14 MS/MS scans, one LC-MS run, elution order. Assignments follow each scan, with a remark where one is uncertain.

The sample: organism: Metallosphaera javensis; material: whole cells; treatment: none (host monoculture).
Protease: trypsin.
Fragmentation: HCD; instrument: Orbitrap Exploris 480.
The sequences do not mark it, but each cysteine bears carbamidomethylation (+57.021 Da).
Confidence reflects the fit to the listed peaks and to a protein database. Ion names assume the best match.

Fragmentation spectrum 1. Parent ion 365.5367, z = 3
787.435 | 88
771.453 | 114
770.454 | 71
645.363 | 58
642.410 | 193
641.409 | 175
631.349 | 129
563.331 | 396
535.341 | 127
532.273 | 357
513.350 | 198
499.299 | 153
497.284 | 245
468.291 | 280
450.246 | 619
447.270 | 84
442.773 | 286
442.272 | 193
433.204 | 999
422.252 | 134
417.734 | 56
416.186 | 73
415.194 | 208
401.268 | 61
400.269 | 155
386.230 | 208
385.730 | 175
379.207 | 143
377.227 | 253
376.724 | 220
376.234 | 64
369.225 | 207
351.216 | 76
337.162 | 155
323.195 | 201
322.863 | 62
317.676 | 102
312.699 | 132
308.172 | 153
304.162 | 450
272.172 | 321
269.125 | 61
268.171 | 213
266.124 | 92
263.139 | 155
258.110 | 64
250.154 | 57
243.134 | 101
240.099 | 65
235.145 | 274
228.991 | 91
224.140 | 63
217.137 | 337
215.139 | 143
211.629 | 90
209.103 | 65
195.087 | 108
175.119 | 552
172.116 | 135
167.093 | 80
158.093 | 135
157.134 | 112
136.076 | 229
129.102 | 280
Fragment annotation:
* 175.119 = y1 +R
* 304.162 = y2 +E
* 433.204 = y3 +E
* 532.273 = y4 +V
* 645.363 = y5 +L
* 787.435 = y7 +AA
* 308.172 = b3 +LGH
* 379.207 = b4 +A
* 450.246 = b5 +A
* 563.331 = b6 +L
* 158.093 = y1-NH3
* 415.194 = y3-H2O
* 351.216 = a4
* 422.252 = a5
* 266.124 = internal GHA
* 337.162 = internal GHAA
Rank 1: LGHAALVEER
Assignment confidence: 99%

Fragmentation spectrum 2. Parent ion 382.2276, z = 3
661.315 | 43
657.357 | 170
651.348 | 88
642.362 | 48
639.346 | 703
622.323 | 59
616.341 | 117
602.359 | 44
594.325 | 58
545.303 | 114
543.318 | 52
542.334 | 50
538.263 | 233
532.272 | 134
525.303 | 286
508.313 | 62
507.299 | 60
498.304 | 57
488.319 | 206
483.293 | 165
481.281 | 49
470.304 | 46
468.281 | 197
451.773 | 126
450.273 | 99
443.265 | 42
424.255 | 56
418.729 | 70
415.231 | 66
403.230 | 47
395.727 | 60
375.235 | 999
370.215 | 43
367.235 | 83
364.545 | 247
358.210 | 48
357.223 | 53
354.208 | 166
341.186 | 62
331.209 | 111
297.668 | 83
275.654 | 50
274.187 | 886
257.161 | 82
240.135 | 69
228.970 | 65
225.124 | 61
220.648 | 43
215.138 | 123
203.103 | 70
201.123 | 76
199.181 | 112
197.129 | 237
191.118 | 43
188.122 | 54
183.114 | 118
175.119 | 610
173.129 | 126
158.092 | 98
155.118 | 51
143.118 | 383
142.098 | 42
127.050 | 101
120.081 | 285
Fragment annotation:
* 175.119 = y1 +R
* 274.187 = y2 +V
* 375.235 = y3 +T
* 188.122 = y3^2
* 488.319 = y4 +L
* 602.359 = y5 +N
* 451.773 = y8^2 +K(me)TG
* 508.313 = y9^2 +L
* 543.318 = b5
* 657.357 = b6 +N
* 158.092 = y1-NH3
* 257.161 = y2-NH3
* 357.223 = y3-H2O
* 358.210 = y3-NH3
* 470.304 = y4-H2O
* 642.362 = y6-NH3
* 443.265 = y8-NH3^2
* 225.124 = b2-H2O
* 367.235 = b3-H2O
* 468.281 = b4-H2O
* 525.303 = b5-H2O
* 639.346 = b6-H2O
* 215.138 = a2
* 173.129 = internal TV-CO
* 183.114 = internal TV-H2O
* 201.123 = internal TV
* 415.231 = internal K(me)TGN
Rank 1: ELK(me)TGNLTVR
Assignment confidence: 90%

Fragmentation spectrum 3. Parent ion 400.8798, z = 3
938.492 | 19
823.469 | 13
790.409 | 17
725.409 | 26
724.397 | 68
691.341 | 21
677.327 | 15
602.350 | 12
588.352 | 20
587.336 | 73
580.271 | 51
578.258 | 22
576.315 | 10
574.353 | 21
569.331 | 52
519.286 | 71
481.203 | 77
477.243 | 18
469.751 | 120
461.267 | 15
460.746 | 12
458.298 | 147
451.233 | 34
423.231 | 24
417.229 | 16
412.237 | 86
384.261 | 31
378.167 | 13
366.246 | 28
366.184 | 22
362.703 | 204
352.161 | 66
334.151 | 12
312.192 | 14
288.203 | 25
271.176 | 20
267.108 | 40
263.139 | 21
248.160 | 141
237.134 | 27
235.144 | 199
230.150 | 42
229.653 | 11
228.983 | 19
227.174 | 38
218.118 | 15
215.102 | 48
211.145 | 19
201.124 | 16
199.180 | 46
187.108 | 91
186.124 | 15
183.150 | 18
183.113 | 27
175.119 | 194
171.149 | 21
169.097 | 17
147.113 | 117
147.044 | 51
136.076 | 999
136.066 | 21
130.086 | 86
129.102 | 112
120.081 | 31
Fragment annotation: no assignments
Rank 1: unknown

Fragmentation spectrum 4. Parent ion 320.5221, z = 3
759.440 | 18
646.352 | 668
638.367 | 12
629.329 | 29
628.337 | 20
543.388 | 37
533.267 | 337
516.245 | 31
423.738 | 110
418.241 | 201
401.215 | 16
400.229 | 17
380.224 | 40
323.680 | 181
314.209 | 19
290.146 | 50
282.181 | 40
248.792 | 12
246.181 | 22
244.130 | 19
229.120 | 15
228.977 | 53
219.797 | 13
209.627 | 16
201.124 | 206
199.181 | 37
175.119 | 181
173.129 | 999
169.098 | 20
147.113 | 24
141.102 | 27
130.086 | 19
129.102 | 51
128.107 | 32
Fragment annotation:
* 175.119 = y1 +R
* 290.146 = y2 +S(fo)
* 418.241 = y3 +K
* 209.627 = y3^2
* 533.267 = y4 +D
* 646.352 = y5 +L
* 323.680 = y5^2
* 759.440 = y6 +I
* 380.224 = y6^2
* 423.738 = y7^2 +S
* 201.124 = b2 +IS
* 314.209 = b3 +I
* 400.229 = y3-H2O
* 401.215 = y3-NH3
* 516.245 = y4-NH3
* 628.337 = y5-H2O
* 629.329 = y5-NH3
* 173.129 = a2
* 229.120 = internal LD
* 244.130 = internal DK
Rank 1: ISILDKS(fo)R
Assignment confidence: 90%

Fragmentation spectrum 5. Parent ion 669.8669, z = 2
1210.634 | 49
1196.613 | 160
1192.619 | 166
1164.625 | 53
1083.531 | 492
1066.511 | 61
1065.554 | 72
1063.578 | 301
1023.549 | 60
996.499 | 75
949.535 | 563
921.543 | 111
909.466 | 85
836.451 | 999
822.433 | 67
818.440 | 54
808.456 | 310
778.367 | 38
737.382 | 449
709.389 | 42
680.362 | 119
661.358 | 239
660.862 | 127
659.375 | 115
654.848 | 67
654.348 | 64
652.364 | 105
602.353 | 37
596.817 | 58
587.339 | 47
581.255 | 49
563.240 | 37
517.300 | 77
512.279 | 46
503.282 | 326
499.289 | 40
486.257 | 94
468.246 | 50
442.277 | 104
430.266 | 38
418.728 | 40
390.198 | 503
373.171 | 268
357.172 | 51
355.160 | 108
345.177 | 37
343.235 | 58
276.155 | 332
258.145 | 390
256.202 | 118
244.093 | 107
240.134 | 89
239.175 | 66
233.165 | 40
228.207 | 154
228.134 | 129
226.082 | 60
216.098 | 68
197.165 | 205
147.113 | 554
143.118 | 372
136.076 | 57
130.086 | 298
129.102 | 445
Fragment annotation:
* 147.113 = y1 +K
* 276.155 = y2 +E
* 390.198 = y3 +N
* 503.282 = y4 +L
* 602.353 = y5 +V
* 659.375 = y6 +G
* 822.433 = y7 +Y
* 909.466 = y8 +S
* 996.499 = y9 +S
* 1083.531 = y10 +S
* 1196.613 = y11 +I
* 256.202 = b2 +K(me)I
* 343.235 = b3 +S
* 430.266 = b4 +S
* 517.300 = b5 +S
* 680.362 = b6 +Y
* 737.382 = b7 +G
* 836.451 = b8 +V
* 418.728 = b8^2
* 949.535 = b9 +L
* 1063.578 = b10 +N
* 1192.619 = b11 +E
* 596.817 = b11^2
* 129.102 = y1-H2O
* 130.086 = y1-NH3
* 258.145 = y2-H2O
* 373.171 = y3-NH3
* 486.257 = y4-NH3
* 1066.511 = y10-NH3
* 239.175 = b2-NH3
* 499.289 = b5-H2O
* 818.440 = b8-H2O
* 228.207 = a2
* 652.364 = a6
* 709.389 = a7
* 808.456 = a8
* 921.543 = a9
* 1164.625 = a11
* 660.862 = p-H2O^2
* 661.358 = p-NH3^2
* 216.098 = internal NE-CO
* 226.082 = internal NE-H2O
* 228.134 = internal LN
* 244.093 = internal NE
* 136.076 = immonium Y
Rank 1: K(me)ISSSYGVLNEK
Assignment confidence: 90%

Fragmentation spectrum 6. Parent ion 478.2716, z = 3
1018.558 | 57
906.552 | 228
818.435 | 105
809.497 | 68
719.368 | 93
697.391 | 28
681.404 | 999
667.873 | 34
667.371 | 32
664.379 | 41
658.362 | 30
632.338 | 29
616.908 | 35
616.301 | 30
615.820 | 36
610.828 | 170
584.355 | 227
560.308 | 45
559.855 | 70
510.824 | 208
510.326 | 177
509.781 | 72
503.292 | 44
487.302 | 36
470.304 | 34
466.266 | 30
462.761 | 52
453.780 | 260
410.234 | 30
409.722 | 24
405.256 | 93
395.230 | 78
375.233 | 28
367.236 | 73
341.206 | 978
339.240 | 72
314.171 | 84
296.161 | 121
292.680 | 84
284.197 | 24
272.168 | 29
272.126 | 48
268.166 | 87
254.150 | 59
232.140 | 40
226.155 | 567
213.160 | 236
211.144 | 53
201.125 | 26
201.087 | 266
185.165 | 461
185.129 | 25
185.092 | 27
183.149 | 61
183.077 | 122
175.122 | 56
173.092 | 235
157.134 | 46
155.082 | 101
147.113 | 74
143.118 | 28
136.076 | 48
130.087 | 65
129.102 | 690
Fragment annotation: no assignments
Rank 1: no reliable match

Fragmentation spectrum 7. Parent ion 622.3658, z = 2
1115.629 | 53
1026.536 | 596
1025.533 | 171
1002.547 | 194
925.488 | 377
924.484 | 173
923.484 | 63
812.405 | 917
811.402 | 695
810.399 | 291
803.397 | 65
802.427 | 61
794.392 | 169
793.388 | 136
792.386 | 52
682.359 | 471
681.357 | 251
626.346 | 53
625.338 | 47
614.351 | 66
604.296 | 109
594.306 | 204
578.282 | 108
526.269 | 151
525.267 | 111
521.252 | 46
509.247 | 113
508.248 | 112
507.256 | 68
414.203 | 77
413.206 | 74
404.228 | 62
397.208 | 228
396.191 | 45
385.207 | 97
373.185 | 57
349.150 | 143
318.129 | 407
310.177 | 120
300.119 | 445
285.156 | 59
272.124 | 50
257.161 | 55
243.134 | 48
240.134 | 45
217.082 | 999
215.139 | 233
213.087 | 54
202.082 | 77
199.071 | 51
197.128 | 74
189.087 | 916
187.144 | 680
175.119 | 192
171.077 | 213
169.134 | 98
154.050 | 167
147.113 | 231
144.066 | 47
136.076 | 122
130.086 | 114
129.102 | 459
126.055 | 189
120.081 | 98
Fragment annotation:
* 147.113 = y1 +K
* 614.351 = y5
* 802.427 = y7 +TS
* 1002.547 = y9 +SI
* 1115.629 = y10 +I
* 129.102 = y1-H2O
* 130.086 = y1-NH3
Rank 1: KISITSPEQIK
Assignment confidence: 80%

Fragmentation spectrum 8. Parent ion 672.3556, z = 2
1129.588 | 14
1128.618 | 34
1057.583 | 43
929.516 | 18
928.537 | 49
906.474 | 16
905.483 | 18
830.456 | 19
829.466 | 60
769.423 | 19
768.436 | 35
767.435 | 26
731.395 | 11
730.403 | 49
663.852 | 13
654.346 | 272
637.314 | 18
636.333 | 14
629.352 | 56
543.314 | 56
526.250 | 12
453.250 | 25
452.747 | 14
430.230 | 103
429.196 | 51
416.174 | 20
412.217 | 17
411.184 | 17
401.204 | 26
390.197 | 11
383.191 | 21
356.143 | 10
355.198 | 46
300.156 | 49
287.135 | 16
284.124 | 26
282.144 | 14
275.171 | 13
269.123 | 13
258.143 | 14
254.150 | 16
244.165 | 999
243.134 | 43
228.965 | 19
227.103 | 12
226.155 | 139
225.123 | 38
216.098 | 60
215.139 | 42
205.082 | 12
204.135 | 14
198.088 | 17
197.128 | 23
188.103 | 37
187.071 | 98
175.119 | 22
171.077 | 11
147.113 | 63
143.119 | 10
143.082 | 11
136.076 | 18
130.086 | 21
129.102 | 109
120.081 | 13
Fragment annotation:
* 147.113 = y1 +K
* 629.352 = y5
* 730.403 = y6 +T
* 829.466 = y7 +V
* 928.537 = y8 +V
* 1057.583 = y9 +E
* 1128.618 = y10 +A
* 216.098 = b2 +NT
* 287.135 = b3 +A
* 416.174 = b4 +E
* 129.102 = y1-H2O
* 130.086 = y1-NH3
* 198.088 = b2-H2O
* 269.123 = b3-H2O
* 188.103 = a2
* 663.852 = p-NH3^2
Rank 1: NTAEVVTPEE(me)LK
Assignment confidence: 45%
Close rivals: NTAEVVTPE(me)ELK [45%]

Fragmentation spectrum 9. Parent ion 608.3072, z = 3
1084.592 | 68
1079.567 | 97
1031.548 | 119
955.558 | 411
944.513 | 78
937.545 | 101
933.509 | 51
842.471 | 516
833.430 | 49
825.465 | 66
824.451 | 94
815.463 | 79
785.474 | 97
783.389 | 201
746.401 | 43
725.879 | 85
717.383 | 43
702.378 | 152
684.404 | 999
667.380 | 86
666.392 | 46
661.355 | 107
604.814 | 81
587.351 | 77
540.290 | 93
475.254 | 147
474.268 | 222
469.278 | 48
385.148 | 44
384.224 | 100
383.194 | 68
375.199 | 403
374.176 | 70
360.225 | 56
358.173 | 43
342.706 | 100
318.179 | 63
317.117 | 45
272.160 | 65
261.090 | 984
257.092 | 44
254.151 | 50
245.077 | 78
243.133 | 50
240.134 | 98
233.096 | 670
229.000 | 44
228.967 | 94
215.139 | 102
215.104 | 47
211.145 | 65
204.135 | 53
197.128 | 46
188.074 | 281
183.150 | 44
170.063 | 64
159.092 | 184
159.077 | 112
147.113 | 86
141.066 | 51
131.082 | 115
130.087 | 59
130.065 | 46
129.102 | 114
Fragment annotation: no assignments
Rank 1: unassigned

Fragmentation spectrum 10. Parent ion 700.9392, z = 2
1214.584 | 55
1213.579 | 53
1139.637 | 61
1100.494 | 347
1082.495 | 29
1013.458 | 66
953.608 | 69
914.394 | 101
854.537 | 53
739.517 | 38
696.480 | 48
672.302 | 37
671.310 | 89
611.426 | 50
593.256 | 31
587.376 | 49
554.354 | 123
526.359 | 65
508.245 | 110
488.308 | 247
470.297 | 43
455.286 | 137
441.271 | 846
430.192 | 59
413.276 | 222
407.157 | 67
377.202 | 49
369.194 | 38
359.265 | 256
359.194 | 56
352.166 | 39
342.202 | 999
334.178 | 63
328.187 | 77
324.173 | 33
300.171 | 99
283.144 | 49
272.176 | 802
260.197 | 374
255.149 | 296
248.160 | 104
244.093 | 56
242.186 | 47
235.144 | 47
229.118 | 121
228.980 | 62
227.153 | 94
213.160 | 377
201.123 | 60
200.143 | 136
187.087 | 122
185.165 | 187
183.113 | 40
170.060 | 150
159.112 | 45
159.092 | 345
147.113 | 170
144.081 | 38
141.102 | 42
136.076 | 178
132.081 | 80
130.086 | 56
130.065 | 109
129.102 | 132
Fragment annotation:
* 611.426 = y5
* 739.517 = y6 +K
* 854.537 = y7 +D
* 953.608 = y8 +V
* 334.178 = b3 +LGY
* 136.076 = immonium Y
Rank 1: LGYIVDKPLLLR with an M+1 precursor
Assignment confidence: 65%

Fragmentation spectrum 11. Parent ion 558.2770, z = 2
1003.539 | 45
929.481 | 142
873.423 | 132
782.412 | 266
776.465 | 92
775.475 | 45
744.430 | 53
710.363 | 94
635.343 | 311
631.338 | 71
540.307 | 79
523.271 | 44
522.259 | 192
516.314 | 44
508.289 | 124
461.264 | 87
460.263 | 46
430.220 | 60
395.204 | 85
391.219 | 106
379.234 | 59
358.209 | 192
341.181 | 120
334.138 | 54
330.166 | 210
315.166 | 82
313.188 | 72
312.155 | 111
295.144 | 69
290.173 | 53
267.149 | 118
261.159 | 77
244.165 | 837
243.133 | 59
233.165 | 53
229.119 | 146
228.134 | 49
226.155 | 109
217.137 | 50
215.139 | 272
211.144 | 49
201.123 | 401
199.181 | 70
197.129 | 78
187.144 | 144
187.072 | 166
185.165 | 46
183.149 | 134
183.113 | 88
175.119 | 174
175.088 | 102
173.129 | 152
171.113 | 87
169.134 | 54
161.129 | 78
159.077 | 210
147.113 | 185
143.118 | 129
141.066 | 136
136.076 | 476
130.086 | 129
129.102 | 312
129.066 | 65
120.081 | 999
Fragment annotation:
* 147.113 = y1 +K
* 290.173 = y2 +E(me)
* 391.219 = y3 +T
* 522.259 = y4 +M
* 635.343 = y5 +L
* 782.412 = y6 +F
* 929.481 = y7 +F
* 187.072 = b2 +GE
* 334.138 = b3 +F
* 129.102 = y1-H2O
* 130.086 = y1-NH3
* 159.077 = a2
* 120.081 = immonium F
Rank 1: GEFFLMTE(me)K
Assignment confidence: 90%

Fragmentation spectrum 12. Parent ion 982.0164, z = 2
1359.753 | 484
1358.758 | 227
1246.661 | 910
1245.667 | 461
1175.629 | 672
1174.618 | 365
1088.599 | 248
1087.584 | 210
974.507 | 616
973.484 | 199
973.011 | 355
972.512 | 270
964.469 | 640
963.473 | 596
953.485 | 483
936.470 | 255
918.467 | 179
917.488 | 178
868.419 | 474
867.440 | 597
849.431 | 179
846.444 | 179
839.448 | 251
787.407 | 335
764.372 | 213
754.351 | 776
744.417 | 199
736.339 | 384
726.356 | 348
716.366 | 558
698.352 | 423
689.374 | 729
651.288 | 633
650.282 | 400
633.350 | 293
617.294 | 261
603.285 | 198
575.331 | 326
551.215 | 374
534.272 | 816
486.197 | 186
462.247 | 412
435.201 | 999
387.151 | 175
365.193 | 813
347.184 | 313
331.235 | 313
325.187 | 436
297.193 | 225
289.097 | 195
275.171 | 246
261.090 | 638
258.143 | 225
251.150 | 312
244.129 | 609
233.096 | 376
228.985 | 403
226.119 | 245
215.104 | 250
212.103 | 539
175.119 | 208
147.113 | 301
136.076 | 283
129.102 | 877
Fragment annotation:
* 147.113 = y1 +K
* 275.171 = y2 +Q
* 435.201 = y3 +C
* 534.272 = y4 +V
* 633.350 = y5 +V
* 846.444 = y7 +NV
* 917.488 = y8 +A
* 974.507 = y9 +G
* 1087.584 = y10 +I
* 1174.618 = y11 +S
* 1245.667 = y12 +A
* 1358.758 = y13 +L
* 261.090 = b2 +EM
* 603.285 = b5 +VDK
* 716.366 = b6 +L
* 787.407 = b7 +A
* 129.102 = y1-H2O
* 258.143 = y2-NH3
* 698.352 = b6-H2O
* 233.096 = a2
* 972.512 = p-NH3^2
* 973.011 = p-NH3^2 M+1
* 1175.629 = y11 M+1
* 1246.661 = y12 M+1
* 1359.753 = y13 M+1
Rank 1: EMVDKLASIGANVVVCQK with an M+2 precursor
Assignment confidence: 99%

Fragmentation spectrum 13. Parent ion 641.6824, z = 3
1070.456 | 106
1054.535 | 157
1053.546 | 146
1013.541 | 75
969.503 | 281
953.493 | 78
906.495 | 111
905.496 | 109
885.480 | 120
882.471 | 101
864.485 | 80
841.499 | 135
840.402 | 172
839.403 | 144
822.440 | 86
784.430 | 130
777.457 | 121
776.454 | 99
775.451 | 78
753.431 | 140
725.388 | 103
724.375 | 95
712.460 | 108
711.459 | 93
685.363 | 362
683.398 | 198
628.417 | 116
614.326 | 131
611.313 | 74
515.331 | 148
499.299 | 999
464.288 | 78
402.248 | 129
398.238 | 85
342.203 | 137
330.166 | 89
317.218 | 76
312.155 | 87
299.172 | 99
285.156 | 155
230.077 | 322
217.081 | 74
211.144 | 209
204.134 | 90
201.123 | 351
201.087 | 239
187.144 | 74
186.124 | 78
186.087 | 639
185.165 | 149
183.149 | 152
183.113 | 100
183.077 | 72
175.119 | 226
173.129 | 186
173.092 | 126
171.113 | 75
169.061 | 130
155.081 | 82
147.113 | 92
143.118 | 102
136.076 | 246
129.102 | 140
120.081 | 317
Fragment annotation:
* 175.119 = y1 +R
* 402.248 = y3 +QV
* 499.299 = y4 +P
* 614.326 = y5 +D
* 685.363 = y6 +A
* 784.430 = y7 +V
* 885.480 = y8 +T
* 1013.541 = y10 +GA
* 186.087 = b2 +AN
* 299.172 = b3 +L
* 169.061 = b2-NH3
* 312.155 = internal LSE-H2O
* 330.166 = internal LSE
Rank 1: ANLPLLSEAGATVADPQVR with an M+1 precursor
Assignment confidence: 99%

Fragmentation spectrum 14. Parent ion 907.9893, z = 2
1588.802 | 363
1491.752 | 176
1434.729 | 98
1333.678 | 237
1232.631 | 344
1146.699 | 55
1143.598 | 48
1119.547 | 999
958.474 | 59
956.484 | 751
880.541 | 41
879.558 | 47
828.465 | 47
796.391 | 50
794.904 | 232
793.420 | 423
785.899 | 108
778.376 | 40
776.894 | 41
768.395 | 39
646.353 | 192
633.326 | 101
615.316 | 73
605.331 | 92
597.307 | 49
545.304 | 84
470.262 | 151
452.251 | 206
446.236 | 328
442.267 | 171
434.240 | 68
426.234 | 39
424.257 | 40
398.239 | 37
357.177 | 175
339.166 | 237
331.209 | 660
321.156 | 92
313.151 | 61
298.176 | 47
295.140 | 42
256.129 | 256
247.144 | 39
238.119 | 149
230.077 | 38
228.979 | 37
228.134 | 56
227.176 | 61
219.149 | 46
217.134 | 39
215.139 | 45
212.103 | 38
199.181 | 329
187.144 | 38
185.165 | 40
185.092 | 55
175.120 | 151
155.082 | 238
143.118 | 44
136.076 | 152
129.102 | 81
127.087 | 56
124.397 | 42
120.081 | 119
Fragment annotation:
* 175.120 = y1 +R
* 331.209 = y3 +GV
* 446.236 = y4 +N(deam)
* 545.304 = y5 +V
* 646.353 = y6 +T
* 793.420 = y7 +F
* 956.484 = y8 +Y
* 1119.547 = y9 +Y
* 1232.631 = y10 +L
* 1333.678 = y11 +T
* 1434.729 = y12 +T
* 1491.752 = y13 +G
* 1588.802 = y14 +P
* 794.904 = y14^2
* 227.176 = b2 +LL
* 785.899 = y14-H2O^2
* 199.181 = a2
* 127.087 = internal PG-CO
* 155.082 = internal PG
* 187.144 = internal TL-CO
* 215.139 = internal TL
* 238.119 = internal PGT-H2O
* 256.129 = internal PGT
* 357.177 = internal PGTT
* 470.262 = internal PGTTL
* 633.326 = internal PGTTLY
* 120.081 = immonium F
* 136.076 = immonium Y
Rank 1: LLPGTTLYYFTVN(deam)GVR
Assignment confidence: 99%